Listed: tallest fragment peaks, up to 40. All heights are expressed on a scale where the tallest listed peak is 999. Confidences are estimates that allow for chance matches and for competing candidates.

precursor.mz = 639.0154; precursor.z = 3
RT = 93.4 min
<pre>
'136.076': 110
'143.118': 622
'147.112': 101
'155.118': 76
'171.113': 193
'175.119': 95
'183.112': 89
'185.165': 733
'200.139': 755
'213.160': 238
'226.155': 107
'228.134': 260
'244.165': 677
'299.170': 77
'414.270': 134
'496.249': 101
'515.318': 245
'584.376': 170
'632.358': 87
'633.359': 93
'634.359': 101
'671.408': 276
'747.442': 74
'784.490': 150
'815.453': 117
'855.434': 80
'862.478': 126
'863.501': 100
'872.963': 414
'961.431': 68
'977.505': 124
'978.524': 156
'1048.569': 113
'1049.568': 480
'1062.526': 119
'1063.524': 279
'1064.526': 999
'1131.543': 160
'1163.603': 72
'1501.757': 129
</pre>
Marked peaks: a2 (143.118); y1 (147.112); b2 (171.113); y2-H2O (226.155); internal GIG (228.134); y2 (244.165); internal NAL (299.170); y4 (414.270); y6 (584.376); y7 (671.408); y8 (784.490); y15²⁺ (815.453); b8 (855.434); y16²⁺ (872.963); b10 (1131.543); b14 (1501.757)
Candidates, best first:
- AVDNALRDFELSGIGLPK (0.99)
Mods: none; Theoretical neutral mass: 1914.0211 Da; Precursor error: +1.7 ppm; Matched intensity: 40%; Protein's organism: Escherichia coli; Precursor neutral mass: 1914.024 Da

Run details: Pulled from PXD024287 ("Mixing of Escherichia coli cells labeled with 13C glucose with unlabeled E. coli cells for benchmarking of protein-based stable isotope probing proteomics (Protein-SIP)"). Sample species: Escherichia coli. Conditions of this sample: strain: K-12; material: cell pellet; medium: M9 minimal medium with glucose. Protein digestion was performed with trypsin. Run on Q Exactive Plus, fragmented with HCD.